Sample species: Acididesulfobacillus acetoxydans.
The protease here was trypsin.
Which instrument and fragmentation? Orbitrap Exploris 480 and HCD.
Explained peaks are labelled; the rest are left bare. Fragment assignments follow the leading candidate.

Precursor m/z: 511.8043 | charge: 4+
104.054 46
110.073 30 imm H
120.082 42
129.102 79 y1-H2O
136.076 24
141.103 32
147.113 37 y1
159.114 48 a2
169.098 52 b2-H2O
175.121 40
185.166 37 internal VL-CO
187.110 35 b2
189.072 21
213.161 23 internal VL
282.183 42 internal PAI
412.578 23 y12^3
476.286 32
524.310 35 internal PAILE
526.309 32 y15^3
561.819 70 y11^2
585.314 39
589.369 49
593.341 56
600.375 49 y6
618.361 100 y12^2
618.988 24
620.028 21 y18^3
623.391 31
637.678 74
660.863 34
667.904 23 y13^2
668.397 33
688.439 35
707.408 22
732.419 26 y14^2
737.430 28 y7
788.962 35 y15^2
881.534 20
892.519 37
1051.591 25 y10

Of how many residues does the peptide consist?
It contains 20 residues.

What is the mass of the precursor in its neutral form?
The m/z less the proton mass (1.00728), all multiplied by 4, is 2043.188 Da.

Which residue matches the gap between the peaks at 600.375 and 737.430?
With a residue mass of 137.059, histidine (H) matches the gap of 137.055.

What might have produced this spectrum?
1. VSPAILEVLAEGKHPLGSVK | firm

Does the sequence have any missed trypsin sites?
1; cleavage was missed after K13.

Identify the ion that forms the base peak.
mz=618.361; ion=y12^2; description=the last 12 residues (LAEGKHPLGSVK), charge 2+

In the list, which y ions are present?
y1, y6, y7, y10, y11, y12, y13, y14, y15 and y18.